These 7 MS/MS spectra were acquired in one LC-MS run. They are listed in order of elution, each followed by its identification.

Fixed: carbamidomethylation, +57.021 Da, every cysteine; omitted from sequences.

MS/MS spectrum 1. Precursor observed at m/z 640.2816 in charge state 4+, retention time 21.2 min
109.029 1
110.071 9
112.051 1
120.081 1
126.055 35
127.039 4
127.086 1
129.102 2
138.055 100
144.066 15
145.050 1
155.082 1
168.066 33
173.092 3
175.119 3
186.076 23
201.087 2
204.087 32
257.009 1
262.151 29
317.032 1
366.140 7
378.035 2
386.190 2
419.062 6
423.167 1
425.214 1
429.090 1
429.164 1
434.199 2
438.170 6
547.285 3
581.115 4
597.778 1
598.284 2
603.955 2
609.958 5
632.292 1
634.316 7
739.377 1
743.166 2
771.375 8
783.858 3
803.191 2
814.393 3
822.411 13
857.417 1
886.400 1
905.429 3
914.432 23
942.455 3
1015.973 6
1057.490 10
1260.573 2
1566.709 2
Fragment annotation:
ion	m/z
imm. H	110.071
internal GP-CO	127.086
oxonium HexNAc fragment	138.055
oxonium HexNAc fragment	144.066
internal GP	155.082
oxonium HexNAc-2H2O	168.066
a2	173.092
y1	175.119
oxonium HexNAc-H2O	186.076
b2	201.087
oxonium HexNAc	204.087
y2	262.151
oxonium HexHexNAc	366.140
y7++	386.190
y4	434.199
y5	547.285
b12++	597.778
Y0+++	609.958
b13-H2O++	632.292
y6	634.316
y7	771.375
b16++	783.858
y16++	814.393
y8	886.400
Y0++	914.432
b10	942.455
Y1++	1015.973
b11	1057.490
b16	1566.709
Top candidate: AESGPRTAATDHSLGDSR + O-linked sugar of composition HexNAc2Hex2 (+730.264 Da) (site open) (90%)

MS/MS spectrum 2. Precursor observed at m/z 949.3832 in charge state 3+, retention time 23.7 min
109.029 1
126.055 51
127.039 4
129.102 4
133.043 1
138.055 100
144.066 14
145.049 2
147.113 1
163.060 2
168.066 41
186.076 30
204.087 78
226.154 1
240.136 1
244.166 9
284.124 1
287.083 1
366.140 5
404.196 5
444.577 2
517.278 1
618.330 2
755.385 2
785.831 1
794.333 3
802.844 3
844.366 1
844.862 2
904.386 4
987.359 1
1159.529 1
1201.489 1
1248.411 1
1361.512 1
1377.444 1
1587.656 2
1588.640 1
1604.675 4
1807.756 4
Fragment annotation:
ion	m/z
y1-H2O	129.102
imm. C(cam)	133.043
oxonium HexNAc fragment	138.055
oxonium HexNAc fragment	144.066
y1	147.113
oxonium HexNAc-2H2O	168.066
oxonium HexNAc-H2O	186.076
oxonium HexNAc	204.087
y2-H2O	226.154
y2	244.166
b3-H2O	287.083
oxonium HexHexNAc	366.140
y3	404.196
y4	517.278
y5	618.330
y6	755.385
Y0++	802.844
Y1++	904.386
b9	987.359
b11	1201.489
b12	1361.512
Y0	1604.675
Y1	1807.756
Top candidate: GSCNTESNHTLCPK carrying about 1241 Da of N-glycan of unsettled composition (90%)

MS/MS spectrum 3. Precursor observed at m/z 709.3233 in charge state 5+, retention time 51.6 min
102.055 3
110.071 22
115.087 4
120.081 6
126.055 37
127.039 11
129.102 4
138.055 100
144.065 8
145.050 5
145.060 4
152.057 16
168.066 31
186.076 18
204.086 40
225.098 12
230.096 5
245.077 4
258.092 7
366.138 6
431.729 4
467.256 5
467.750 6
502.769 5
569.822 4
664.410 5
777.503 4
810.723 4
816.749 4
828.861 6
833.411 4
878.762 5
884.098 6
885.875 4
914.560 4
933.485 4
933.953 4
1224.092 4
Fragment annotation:
ion	m/z
imm. E	102.055
imm. H	110.071
imm. F	120.081
y1-H2O	129.102
oxonium HexNAc fragment	138.055
oxonium HexNAc fragment	144.065
oxonium HexNAc-2H2O	168.066
oxonium HexNAc-H2O	186.076
oxonium HexNAc	204.086
b2	225.098
oxonium HexHexNAc	366.138
y9++	569.822
y5	664.410
y6	777.503
Y1+++	884.098
y7	914.560
Y0++	1224.092
Top candidate: HSIEHFNN(HexNAc3Hex3)NTDHSHLFTLRK (90%)

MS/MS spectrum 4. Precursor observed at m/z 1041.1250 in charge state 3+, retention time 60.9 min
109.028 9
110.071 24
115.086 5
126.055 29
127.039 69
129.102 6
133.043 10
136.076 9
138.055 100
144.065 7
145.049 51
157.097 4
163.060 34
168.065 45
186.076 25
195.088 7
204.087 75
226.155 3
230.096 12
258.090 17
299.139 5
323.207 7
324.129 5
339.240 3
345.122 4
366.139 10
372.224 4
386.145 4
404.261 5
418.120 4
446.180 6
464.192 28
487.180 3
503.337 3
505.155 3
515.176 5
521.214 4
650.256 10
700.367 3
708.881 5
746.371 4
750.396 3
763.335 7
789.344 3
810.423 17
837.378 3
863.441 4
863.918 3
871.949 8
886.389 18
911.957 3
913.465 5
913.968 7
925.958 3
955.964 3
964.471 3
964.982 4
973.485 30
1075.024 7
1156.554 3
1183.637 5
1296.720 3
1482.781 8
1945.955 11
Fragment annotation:
ion	m/z
imm. H	110.071
y1-H2O	129.102
imm. Y	136.076
oxonium HexNAc fragment	138.055
oxonium HexNAc fragment	144.065
oxonium HexNAc-2H2O	168.065
oxonium HexNAc-H2O	186.076
internal HG	195.088
oxonium HexNAc	204.087
a2	299.139
internal HGE	324.129
oxonium HexHexNAc	366.139
y3	404.261
b3-H2O	446.180
b3	464.192
b4	521.214
b5	650.256
y12-NH3++	700.367
y12++	708.881
b6	763.335
Y0++	871.949
Y1++	973.485
Y2++	1075.024
Y1	1945.955
Top candidate: YYHGELSYLN(HexNAc2Hex6)VTRK (90%)

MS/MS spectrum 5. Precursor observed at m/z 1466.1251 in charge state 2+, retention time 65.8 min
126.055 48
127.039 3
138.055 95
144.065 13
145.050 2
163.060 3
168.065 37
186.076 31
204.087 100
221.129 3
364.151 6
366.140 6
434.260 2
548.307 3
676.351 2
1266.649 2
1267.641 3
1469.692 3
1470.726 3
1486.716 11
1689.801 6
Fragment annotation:
ion	m/z
oxonium HexNAc fragment	138.055
oxonium HexNAc fragment	144.065
oxonium HexNAc-2H2O	168.065
oxonium HexNAc-H2O	186.076
oxonium HexNAc	204.087
a2	221.129
b3	364.151
oxonium HexHexNAc	366.140
y4	434.260
y5	548.307
y6	676.351
Y0	1486.716
Y1	1689.801
Top candidate: TFDVSNFQNSSIK carrying about 1445 Da of N-glycan of unsettled composition (90%)

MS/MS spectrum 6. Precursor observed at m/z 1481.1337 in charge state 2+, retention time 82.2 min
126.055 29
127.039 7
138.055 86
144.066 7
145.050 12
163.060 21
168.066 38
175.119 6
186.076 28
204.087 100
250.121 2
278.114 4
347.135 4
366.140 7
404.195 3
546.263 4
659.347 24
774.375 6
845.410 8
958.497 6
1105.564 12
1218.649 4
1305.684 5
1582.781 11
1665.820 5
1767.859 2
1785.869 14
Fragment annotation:
ion	m/z
oxonium HexNAc fragment	138.055
oxonium HexNAc fragment	144.066
oxonium HexNAc-2H2O	168.066
y1	175.119
oxonium HexNAc-H2O	186.076
oxonium HexNAc	204.087
a2	250.121
b2	278.114
b3-H2O	347.135
oxonium HexHexNAc	366.140
y4	546.263
y5	659.347
y6	774.375
y7	845.410
y8	958.497
y9	1105.564
y10	1218.649
y11	1305.684
Y0	1582.781
Y1	1785.869
Top candidate: N(HexNAc2Hex6)YSIFLADINQER (90%)

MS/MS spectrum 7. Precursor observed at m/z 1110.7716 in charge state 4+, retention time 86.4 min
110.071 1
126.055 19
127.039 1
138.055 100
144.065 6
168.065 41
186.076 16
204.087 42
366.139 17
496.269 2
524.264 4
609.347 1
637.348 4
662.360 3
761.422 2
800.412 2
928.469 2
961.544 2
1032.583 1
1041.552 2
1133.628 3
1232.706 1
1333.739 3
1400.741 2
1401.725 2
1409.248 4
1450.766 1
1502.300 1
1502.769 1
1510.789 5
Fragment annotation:
ion	m/z
imm. H	110.071
oxonium HexNAc fragment	138.055
oxonium HexNAc fragment	144.065
oxonium HexNAc-2H2O	168.065
oxonium HexNAc-H2O	186.076
oxonium HexNAc	204.087
oxonium HexHexNAc	366.139
a4	496.269
b4	524.264
b5	637.348
y6	662.360
y7	761.422
b6	800.412
b7	928.469
y9	961.544
y10	1032.583
b8	1041.552
y11	1133.628
y12	1232.706
y13	1333.739
Y0++	1409.248
Y1++	1510.789
Top candidate: ICLHLYQLN(HexNAc4Hex5)ETVTVTASLVSQSGRK (90%)

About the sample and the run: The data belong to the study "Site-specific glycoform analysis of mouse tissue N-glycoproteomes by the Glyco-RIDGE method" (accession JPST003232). The material is from Mus musculus. Experimental condition: material: testis. Protease for the digest: trypsin. Measured on LTQ Orbitrap Velos.